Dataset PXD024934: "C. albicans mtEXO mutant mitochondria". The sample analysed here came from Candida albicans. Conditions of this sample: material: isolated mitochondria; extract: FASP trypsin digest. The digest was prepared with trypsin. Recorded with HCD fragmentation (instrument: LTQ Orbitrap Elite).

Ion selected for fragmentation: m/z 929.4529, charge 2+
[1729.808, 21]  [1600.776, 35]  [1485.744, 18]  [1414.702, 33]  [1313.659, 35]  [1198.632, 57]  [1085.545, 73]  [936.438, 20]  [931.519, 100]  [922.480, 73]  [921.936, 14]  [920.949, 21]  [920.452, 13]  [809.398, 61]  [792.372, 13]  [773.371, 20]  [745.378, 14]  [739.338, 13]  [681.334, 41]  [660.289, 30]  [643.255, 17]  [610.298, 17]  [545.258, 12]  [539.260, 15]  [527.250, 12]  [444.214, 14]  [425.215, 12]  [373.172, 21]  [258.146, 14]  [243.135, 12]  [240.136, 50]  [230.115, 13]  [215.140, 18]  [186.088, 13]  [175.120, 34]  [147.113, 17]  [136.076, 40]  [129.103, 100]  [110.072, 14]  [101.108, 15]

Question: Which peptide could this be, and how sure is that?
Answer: KEDATDLYIQAANSYR
Conf.: 90%

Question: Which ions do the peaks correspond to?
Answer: {"a1": 101.108, "immonium Y": 136.076, "y1": 175.120, "int AN": 186.088, "b2-H2O": 240.136, "b2": 258.146, "b3": 373.172, "y3": 425.215, "b4": 444.214, "b5-H2O": 527.250, "y4": 539.260, "b5": 545.258, "y5": 610.298, "b6-NH3": 643.255, "b6": 660.289, "y6": 681.334, "a7": 745.378, "b7": 773.371, "y7-NH3": 792.372, "y7": 809.398, "precursor-H2O++": 920.452, "precursor-NH3++": 920.949, "y8": 922.480, "b8": 936.438, "y9": 1085.545, "y10": 1198.632, "y11": 1313.659, "y12": 1414.702, "y13": 1485.744, "y14": 1600.776, "y15": 1729.808}

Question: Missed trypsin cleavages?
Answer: 1 skipped, after K1.